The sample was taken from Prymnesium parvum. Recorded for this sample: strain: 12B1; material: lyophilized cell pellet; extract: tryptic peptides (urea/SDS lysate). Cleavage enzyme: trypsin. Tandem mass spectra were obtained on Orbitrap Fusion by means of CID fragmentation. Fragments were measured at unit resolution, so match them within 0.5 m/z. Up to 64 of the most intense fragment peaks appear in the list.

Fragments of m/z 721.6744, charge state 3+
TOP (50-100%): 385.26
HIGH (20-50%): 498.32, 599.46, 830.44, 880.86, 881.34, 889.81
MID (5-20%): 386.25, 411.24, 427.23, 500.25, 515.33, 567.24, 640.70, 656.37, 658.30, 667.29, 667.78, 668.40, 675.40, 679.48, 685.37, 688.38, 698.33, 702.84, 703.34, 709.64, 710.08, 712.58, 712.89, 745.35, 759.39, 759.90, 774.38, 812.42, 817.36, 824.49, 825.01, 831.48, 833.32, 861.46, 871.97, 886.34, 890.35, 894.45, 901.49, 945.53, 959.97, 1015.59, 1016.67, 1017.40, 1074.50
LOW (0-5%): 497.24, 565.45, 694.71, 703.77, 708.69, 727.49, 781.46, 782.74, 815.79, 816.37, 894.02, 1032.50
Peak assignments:
ion	m/z
y3	385.26
y3 isotope	386.25
b4-18	497.24
y4	498.32
b4	515.33
y5	599.46
b12^2	667.29
b13^2	702.84
y6	759.39
y14^2	781.46
y7-18	812.42
b7	817.36
b15-18^2	824.49
y7	830.44
y7 isotope	831.48
b15^2	833.32
b16-18^2	880.86
b8-18	886.34
b16^2	889.81
y8	901.49
y9	1015.59
y9 isotope	1016.67
b9	1017.40
Shortlist:
1) EQEQSSQSLMNAAC[Carbamidomethyl]TLPLR (0.99)
Modified residues: carbamidomethylation on C14
Calculated mass: 2162.0096 Da
Error: -3.8 ppm
Matched intensity: 58%
Bond coverage: 11 of 18
Source protein: Uncharacterized protein (AB1Y20_023197, A0AB34JER7)
Organism: Prymnesium parvum
Measured neutral mass: 2162.001 Da
Order not shown by the fragments: E1-Q4, S6-Q7, S8-L9, P17-R19